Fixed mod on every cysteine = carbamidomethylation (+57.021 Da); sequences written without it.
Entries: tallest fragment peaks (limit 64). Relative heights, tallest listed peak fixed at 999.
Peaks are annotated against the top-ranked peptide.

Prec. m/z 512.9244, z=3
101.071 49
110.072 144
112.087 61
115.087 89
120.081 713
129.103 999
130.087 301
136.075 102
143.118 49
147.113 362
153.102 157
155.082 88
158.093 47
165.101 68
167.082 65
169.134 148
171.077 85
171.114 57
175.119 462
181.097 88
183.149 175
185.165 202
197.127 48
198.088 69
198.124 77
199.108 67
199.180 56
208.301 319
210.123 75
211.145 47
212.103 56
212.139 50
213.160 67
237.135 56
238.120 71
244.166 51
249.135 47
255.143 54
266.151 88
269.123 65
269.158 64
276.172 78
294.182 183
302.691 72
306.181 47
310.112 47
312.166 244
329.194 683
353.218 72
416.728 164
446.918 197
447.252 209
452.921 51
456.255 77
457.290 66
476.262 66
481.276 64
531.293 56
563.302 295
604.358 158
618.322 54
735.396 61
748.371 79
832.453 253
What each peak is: 175.12: y1 +R | 329.19: y3 +PG | 165.10: y3^2+ | 476.26: y4 +F | 748.37: y7 +GQS | 213.16: b2 +VI | 158.09: y1-NH3 | 312.17: y3-NH3 | 481.28: b5-H3PO4 | 185.17: a2 | 101.07: Imm-Q | 112.09: Imm-R-NH3 | 120.08: Imm-F
Peptide matches: {"VIQS[+79.9663]APLGQSFPGR": "very strong"}
PTMs: phosphorylation on S4; Calculated mass: 1535.7497 Da; Intensity explained: 30%; Bonds covered: 5 of 13; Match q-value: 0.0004; From protein: Uncharacterized protein (NCU00420, U9WH02); Neutral mass: 1535.751 Da; Residues the ladder does not order: V1-I2, Q3-L7, G8-S10, P12-G13

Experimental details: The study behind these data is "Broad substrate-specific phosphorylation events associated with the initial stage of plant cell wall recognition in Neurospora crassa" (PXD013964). The biological material was derived from Neurospora crassa. Enzyme: trypsin. MS instrument: Q Exactive.